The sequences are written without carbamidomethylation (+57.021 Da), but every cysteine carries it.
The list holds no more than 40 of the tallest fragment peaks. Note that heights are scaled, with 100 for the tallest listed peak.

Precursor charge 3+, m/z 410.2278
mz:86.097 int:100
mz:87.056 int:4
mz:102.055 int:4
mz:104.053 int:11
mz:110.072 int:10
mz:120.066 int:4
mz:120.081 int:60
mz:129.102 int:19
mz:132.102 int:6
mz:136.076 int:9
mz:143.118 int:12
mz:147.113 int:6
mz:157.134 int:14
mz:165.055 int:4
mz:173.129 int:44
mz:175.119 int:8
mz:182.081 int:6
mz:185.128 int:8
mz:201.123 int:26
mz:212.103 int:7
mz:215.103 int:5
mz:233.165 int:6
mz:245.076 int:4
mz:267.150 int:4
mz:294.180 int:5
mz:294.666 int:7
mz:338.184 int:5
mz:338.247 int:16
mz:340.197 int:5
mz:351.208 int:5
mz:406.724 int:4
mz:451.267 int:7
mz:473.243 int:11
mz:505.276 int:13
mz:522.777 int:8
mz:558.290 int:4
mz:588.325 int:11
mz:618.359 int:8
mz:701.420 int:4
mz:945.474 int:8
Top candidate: LAVDELHIYR [secure, 99%]
Elemental formula: C56H89N15O16; Calculated mass: 1227.6612 Da; Error: +0.3 ppm; Cleavages seen: 8 of 9
Interpreted peaks: 86.10 = imm. L/I; 102.06 = imm. E; 110.07 = imm. H; 136.08 = imm. Y; 157.13 = a2; 175.12 = y1; 185.13 = b2; 215.10 = int(VD); 245.08 = int(DE); 294.67 = y4(2+); 338.18 = y2; 351.21 = y5(2+); 406.72 = y6-18(2+); 451.27 = y3; 473.24 = y7(2+); 522.78 = y8(2+); 558.29 = y9(2+); 588.33 = y4; 945.47 = y7

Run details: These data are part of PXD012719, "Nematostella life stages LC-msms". Organism: Nematostella vectensis. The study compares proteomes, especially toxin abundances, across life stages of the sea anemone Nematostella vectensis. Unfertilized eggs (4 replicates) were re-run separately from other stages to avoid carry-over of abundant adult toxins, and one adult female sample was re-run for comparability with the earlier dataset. Peptides were produced with trypsin as the protease. MS/MS on Q Exactive, fragmentation by HCD.